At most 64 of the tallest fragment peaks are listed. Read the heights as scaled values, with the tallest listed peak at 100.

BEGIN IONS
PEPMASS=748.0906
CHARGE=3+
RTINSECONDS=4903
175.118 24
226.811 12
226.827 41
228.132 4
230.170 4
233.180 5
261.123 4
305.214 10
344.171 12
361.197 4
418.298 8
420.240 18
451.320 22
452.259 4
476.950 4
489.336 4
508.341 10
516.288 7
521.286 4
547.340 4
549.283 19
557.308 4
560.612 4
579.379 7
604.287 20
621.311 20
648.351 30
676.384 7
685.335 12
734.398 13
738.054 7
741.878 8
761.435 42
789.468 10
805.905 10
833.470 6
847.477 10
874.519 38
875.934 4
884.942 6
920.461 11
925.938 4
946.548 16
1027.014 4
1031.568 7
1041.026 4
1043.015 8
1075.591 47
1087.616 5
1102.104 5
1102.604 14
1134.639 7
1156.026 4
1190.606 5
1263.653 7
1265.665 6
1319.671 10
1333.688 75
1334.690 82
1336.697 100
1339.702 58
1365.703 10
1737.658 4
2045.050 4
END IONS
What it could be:
- (+304.21)-LEELNQVLYEQQK(+304.21)	highly likely, 90%
Theoretical neutral mass: 2241.2502 Da; Error: -0.1 ppm; Backbone bonds with an ion: 7 of 12; Taxon: Bdellovibrio bacteriovorus; Residues whose order the peaks leave open: N5-Q6, V7-Q11
Peak assignments:
| m/z | ion |
|---|---|
| 305.21 | whole tag |
| 418.30 | b1 |
| 451.32 | y1 |
| 547.34 | b2 |
| 579.38 | y2 |
| 676.38 | b3 |
| 789.47 | b4 |
| 1031.57 | b6 |
Probable co-eluting peptide: (+304.21)-DEVILPYWR, 2+, precursor 747.92. Ions: y1 175.12, y2 361.20, b2 549.28, y4 621.31, b3 648.35, y5 734.40, b4 761.44, y6 847.48, b5 874.52, y7 946.55, y8 1075.59, b7 1134.64

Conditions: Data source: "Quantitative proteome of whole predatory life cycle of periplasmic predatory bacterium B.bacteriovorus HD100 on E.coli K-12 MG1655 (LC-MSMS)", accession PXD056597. The sample is from Bdellovibrio bacteriovorus HD100. Sample conditions: strain: HD100 and K-12 MG1655; material: cell pellet; genotype: wild type; medium: Ca/HEPES buffer. Digestion: trypsin. The spectra were recorded on Orbitrap Fusion Lumos.